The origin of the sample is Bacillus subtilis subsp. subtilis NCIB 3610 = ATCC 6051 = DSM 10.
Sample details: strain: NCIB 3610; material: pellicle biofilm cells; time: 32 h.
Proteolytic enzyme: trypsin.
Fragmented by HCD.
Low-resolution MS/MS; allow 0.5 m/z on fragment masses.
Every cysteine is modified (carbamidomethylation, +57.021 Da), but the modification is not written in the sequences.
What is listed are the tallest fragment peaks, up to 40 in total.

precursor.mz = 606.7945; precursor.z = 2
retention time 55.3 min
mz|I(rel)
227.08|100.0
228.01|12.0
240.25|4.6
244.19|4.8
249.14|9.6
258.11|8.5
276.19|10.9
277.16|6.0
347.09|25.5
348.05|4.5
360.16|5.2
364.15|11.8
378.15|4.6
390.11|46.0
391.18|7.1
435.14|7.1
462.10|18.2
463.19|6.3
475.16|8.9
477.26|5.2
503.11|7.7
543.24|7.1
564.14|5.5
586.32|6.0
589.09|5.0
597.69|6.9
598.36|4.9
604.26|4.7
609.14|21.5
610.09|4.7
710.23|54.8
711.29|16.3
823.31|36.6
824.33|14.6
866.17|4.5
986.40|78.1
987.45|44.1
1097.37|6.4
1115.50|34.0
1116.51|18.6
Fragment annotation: 276.19: y2, 347.09: y3, 462.10: y4, 609.14: y5, 710.23: y6, 823.31: y7, 986.40: y8, 1115.50: y9, 227.08: b2, 390.11: b3, 503.11: b4, 604.26: b5, 866.17: b7, 258.11: y2-18, 1097.37: y9-18, 586.32: b5-18, 475.16: a4, 597.69: p-18^2, 391.18: b3 isotope, 463.19: y4 isotope, 610.09: y5 isotope, 711.29: y6 isotope, 824.33: y7 isotope, 987.45: y8 isotope, 1116.51: y9 isotope
Leading candidate: PEYLTFDAEK
Probability correct: 0.99
Modified residues: none
Molecular formula: C56H81N11O19
Precursor error: +2.8 ppm
Intensity explained: 86%
Bond coverage: 8 of 9
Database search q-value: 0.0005